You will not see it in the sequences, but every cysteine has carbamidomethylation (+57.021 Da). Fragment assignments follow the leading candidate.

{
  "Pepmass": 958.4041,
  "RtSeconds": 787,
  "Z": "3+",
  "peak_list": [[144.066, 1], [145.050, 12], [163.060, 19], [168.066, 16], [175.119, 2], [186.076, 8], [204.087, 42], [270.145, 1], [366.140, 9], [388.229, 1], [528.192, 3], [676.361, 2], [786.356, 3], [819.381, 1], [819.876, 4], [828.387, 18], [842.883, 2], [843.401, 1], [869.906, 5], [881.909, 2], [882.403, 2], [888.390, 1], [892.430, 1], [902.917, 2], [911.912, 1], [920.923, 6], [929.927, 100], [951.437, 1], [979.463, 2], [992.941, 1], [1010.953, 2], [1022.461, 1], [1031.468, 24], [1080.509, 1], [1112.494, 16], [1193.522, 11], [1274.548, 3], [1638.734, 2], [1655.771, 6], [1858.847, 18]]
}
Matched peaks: 175.119 = y1 +R, 388.229 = y3 +NV, 676.361 = y5 +CK, 892.430 = y7 +SE, 979.463 = y8 +S, 1080.509 = y9 +T, 270.145 = b3-H2O, 144.066 = HexNAc fragment oxonium, 168.066 = HexNAc-2H2O oxonium, 186.076 = HexNAc-H2O oxonium, 204.087 = HexNAc oxonium, 366.140 = HexHexNAc oxonium, 528.192 = Hex2HexNAc oxonium, 828.387 = Y0 2+, 929.927 = Y1 2+, 1031.468 = Y2 2+, 1112.494 = Y3 2+, 1193.522 = Y4 2+, 1274.548 = Y5 2+, 1655.771 = Y0, 1858.847 = Y1
Call: SSISSN[Glycan:HexNAc2Hex5]TSSECKNVR selected as M+1 (prob. 90%)
Chemical formula: C109H186N24O63S
Calculated monoisotopic mass: 2871.1809 Da
Order not shown by the fragments: S1-N6, S9-E10, C11-K12, N13-V14

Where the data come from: Sampled organism(s): Arabidopsis thaliana. Experimental condition: strain: Columbia-0; material: germinating seeds; genotype: wild type; extract: total protein, chloroform/methanol precipitation, tryptic digest. The proteins had been digested by trypsin. These are HCD spectra acquired on Q Exactive HF.